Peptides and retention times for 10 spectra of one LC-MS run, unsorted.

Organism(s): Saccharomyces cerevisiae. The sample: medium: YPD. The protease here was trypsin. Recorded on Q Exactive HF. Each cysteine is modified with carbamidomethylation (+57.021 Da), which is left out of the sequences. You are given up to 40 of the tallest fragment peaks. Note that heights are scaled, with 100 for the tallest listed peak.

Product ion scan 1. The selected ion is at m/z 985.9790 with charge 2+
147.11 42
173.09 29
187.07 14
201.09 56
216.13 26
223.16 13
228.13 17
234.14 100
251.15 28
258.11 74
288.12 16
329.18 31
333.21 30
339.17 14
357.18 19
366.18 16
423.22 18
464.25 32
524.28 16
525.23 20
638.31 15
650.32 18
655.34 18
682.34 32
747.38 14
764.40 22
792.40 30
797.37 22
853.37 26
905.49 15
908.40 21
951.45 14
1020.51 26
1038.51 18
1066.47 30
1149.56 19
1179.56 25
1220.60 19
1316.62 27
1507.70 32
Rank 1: AEGVANLHLDEATGEMVSK - 0.99
Marked peaks: 147.11 [y1+ +K]; 234.14 [y2+ +S]; 333.21 [y3+ +V]; 464.25 [y4+ +M]; 650.32 [y6+ +GE]; 951.45 [y9+ +EAT]; 1066.47 [y10+ +D]; 1179.56 [y11+ +L]; 1316.62 [y12+ +H]; 201.09 [b2+ +AE]; 258.11 [b3+ +G]; 357.18 [b4+ +V]; 655.34 [b7+ +ANL]; 792.40 [b8+ +H]; 905.49 [b9+ +L]; 1020.51 [b10+ +D]; 1149.56 [b11+ +E]; 1220.60 [b12+ +A]; 1507.70 [b15+ +TGE]; 216.13 [y2-H2O+]; 339.17 [b4-H2O+]; 525.23 [b6-NH3+]; 638.31 [b7-NH3+]; 173.09 [a2+]; 329.18 [a4+]; 764.40 [a8+]; 187.07 [int. EG]; 223.16 [int. LH-CO]; 228.13 [int. NL]; 251.15 [int. LH]; 288.12 [int. TGE]; 366.18 [int. HLD]
tR = 59.4 min

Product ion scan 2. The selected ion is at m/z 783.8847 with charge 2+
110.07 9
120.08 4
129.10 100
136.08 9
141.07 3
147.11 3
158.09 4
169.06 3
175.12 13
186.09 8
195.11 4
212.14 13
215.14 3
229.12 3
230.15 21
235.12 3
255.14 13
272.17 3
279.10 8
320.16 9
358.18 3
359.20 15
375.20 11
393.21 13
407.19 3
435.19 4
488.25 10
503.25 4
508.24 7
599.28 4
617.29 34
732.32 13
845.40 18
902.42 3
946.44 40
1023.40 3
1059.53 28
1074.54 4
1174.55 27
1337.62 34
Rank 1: TKYDITIDEESPR - 0.99
Marked peaks: 175.12 [y1+ +R]; 272.17 [y2+ +P]; 359.20 [y3+ +S]; 488.25 [y4+ +E]; 617.29 [y5+ +E]; 732.32 [y6+ +D]; 845.40 [y7+ +I]; 946.44 [y8+ +T]; 1059.53 [y9+ +I]; 1174.55 [y10+ +D]; 1337.62 [y11+ +Y]; 230.15 [b2+ +TK]; 393.21 [b3+ +Y]; 508.24 [b4+ +D]; 158.09 [y1-NH3+]; 255.14 [y2-NH3+]; 599.28 [y5-H2O+]; 212.14 [b2-H2O+]; 375.20 [b3-H2O+]; 215.14 [int. IT]; 229.12 [int. DI]; 279.10 [int. YD]; 407.19 [int. KYD]; 136.08 [immonium Y]
tR = 45.1 min

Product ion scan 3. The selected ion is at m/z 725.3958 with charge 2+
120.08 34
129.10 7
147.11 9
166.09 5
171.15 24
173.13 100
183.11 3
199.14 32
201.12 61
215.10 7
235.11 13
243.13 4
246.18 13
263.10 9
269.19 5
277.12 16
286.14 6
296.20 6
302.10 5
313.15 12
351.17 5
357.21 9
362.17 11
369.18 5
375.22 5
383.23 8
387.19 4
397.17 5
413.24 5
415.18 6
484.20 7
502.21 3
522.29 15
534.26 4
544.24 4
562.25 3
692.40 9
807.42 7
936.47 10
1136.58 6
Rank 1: SLLSIEDGIFEVK - 0.99
Marked peaks: 147.11 [y1+ +K]; 246.18 [y2+ +V]; 375.22 [y3+ +E]; 522.29 [y4+ +F]; 692.40 [y6+ +GI]; 807.42 [y7+ +D]; 936.47 [y8+ +E]; 1136.58 [y10+ +SI]; 201.12 [b2+ +SL]; 129.10 [y1-H2O+]; 357.21 [y3-H2O+]; 183.11 [b2-H2O+]; 296.20 [b3-H2O+]; 383.23 [b4-H2O+]; 173.13 [a2+]; 243.13 [int. IE]; 277.12 [int. FE]; 286.14 [int. DGI]; 302.10 [int. EDG]; 415.18 [int. IEDG]; 120.08 [immonium F]
tR = 96.4 min

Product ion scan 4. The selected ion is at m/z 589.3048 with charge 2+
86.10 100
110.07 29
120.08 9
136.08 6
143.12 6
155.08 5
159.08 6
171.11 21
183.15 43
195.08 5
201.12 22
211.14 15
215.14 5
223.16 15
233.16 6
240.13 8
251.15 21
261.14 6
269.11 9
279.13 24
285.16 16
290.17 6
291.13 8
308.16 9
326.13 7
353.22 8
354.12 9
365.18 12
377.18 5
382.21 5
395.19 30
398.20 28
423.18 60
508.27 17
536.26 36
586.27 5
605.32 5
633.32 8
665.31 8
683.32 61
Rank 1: IGNPLPGMHIE - 0.99
Marked peaks: 261.14 [y2+ +IE]; 398.20 [y3+ +H]; 586.27 [y5+ +GM]; 683.32 [y6+ +P]; 171.11 [b2+ +IG]; 285.16 [b3+ +N]; 665.31 [y6-H2O+]; 365.18 [b4-NH3+]; 143.12 [a2+]; 155.08 [int. PG]; 183.15 [int. PL-CO]; 211.14 [int. PL]; 223.16 [int. HI-CO]; 251.15 [int. HI]; 269.11 [int. MH]; 326.13 [int. GMH]; 423.18 [int. PGMH]; 536.26 [int. PGMHI]; 633.32 [int. PLPGMH]; 86.10 [immonium L/I]; 110.07 [immonium H]
tR = 65.7 min

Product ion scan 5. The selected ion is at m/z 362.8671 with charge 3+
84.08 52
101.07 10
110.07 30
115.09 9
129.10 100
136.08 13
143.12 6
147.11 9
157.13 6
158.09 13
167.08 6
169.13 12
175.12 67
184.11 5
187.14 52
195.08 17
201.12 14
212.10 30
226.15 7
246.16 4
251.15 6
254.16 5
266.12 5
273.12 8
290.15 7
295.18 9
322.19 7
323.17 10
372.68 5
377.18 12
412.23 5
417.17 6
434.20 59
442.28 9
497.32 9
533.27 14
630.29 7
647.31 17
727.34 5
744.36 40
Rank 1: TLKPNVGSDR - 0.99
Marked peaks: 175.12 [y1+ +R]; 290.15 [y2+ +D]; 377.18 [y3+ +S]; 434.20 [y4+ +G]; 533.27 [y5+ +V]; 647.31 [y6+ +N]; 744.36 [y7+ +P]; 372.68 [y7++]; 158.09 [y1-NH3+]; 273.12 [y2-NH3+]; 417.17 [y4-NH3+]; 630.29 [y6-NH3+]; 727.34 [y7-NH3+]; 187.14 [a2+]; 184.11 [int. PN-CO]; 212.10 [int. PN]; 226.15 [int. KP]; 84.08 [immonium K-NH3]
tR = 23.6 min

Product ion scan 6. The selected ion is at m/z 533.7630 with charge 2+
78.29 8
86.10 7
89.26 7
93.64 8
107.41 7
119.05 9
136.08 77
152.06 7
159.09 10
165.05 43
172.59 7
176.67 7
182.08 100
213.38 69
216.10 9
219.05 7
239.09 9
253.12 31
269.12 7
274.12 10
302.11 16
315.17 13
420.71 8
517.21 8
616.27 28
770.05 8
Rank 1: DWTNVVVAY - 0.99
Marked peaks: 182.08 [y1+ +Y]; 253.12 [y2+ +A]; 302.11 [b2+ +DW]; 517.21 [b4+ +TN]; 616.27 [b5+ +V]; 274.12 [a2+]; 216.10 [int. TN]; 315.17 [int. TNV]; 136.08 [immonium Y]; 159.09 [immonium W]
tR = 103.6 min

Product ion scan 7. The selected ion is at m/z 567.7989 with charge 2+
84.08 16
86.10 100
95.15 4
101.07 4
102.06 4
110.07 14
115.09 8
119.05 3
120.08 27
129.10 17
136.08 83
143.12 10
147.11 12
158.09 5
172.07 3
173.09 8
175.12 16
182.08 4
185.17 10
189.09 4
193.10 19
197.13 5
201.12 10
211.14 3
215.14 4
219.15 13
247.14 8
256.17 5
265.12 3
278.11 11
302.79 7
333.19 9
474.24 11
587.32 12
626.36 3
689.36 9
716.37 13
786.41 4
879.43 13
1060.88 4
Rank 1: AALYEINGQR - 0.99
Marked peaks: 175.12 [y1+ +R]; 474.24 [y4+ +NGQ]; 587.32 [y5+ +I]; 716.37 [y6+ +E]; 879.43 [y7+ +Y]; 256.17 [b3+ +AAL]; 158.09 [y1-NH3+]; 115.09 [a2+]; 172.07 [int. NG]; 86.10 [immonium L/I]; 101.07 [immonium Q]; 102.06 [immonium E]; 136.08 [immonium Y]
tR = 44.0 min

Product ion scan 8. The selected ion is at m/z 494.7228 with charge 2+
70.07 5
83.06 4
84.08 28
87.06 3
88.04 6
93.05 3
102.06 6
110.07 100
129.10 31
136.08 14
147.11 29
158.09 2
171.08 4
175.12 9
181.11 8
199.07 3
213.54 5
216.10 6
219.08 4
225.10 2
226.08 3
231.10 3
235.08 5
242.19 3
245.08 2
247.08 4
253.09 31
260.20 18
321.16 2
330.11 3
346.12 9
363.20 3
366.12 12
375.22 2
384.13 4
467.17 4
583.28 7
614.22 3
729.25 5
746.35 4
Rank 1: HDMTEDLK - 0.99
Marked peaks: 147.11 [y1+ +K]; 260.20 [y2+ +L]; 375.22 [y3+ +D]; 253.09 [b2+ +HD]; 384.13 [b3+ +M]; 614.22 [b5+ +TE]; 729.25 [b6+ +D]; 129.10 [y1-H2O+]; 242.19 [y2-H2O+]; 235.08 [b2-H2O+]; 366.12 [b3-H2O+]; 467.17 [b4-H2O+]; 225.10 [a2+]; 219.08 [int. DM-CO]; 231.10 [int. TE]; 245.08 [int. ED]; 247.08 [int. DM]; 346.12 [int. TED]; 84.08 [immonium K-NH3]; 88.04 [immonium D]; 102.06 [immonium E]; 110.07 [immonium H]
tR = 27.6 min

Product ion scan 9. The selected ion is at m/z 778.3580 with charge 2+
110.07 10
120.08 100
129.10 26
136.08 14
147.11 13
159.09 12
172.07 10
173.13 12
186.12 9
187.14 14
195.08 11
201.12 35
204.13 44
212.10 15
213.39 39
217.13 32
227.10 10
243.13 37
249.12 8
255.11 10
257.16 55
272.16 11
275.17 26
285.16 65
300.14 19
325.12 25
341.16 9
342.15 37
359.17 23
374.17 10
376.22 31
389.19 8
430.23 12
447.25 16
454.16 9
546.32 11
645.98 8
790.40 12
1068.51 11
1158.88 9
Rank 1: NPFEFMEDVATAGK - 0.99
Marked peaks: 147.11 [y1+ +K]; 204.13 [y2+ +G]; 275.17 [y3+ +A]; 376.22 [y4+ +T]; 447.25 [y5+ +A]; 546.32 [y6+ +V]; 790.40 [y8+ +ED]; 1068.51 [y10+ +FM]; 212.10 [b2+ +NP]; 359.17 [b3+ +F]; 129.10 [y1-H2O+]; 186.12 [y2-H2O+]; 257.16 [y3-H2O+]; 430.23 [y5-NH3+]; 195.08 [b2-NH3+]; 341.16 [b3-H2O+]; 342.15 [b3-NH3+]; 272.16 [int. VAT]; 374.17 [int. PFE]; 120.08 [immonium F]
tR = 91.4 min

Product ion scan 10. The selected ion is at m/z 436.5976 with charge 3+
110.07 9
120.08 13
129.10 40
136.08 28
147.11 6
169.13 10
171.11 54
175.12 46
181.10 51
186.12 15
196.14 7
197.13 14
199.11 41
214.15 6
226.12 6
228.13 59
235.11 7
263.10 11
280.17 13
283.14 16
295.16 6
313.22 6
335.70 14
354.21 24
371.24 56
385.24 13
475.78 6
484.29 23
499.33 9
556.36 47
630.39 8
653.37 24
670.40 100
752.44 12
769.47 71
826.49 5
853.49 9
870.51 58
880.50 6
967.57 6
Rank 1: GGIIPTVNGKPVR - 0.99
Marked peaks: 175.12 [y1+ +R]; 371.24 [y3+ +PV]; 186.12 [y3++]; 499.33 [y4+ +K]; 556.36 [y5+ +G]; 670.40 [y6+ +N]; 335.70 [y6++]; 769.47 [y7+ +V]; 385.24 [y7++]; 870.51 [y8+ +T]; 967.57 [y9+ +P]; 484.29 [y9++]; 228.13 [b3+ +GGI]; 354.21 [y3-NH3+]; 653.37 [y6-NH3+]; 853.49 [y8-NH3+]; 475.78 [y9-NH3++]; 169.13 [int. PV-CO]; 171.11 [int. GI]; 181.10 [int. PT-H2O]; 197.13 [int. PV]; 199.11 [int. PT]
tR = 42.7 min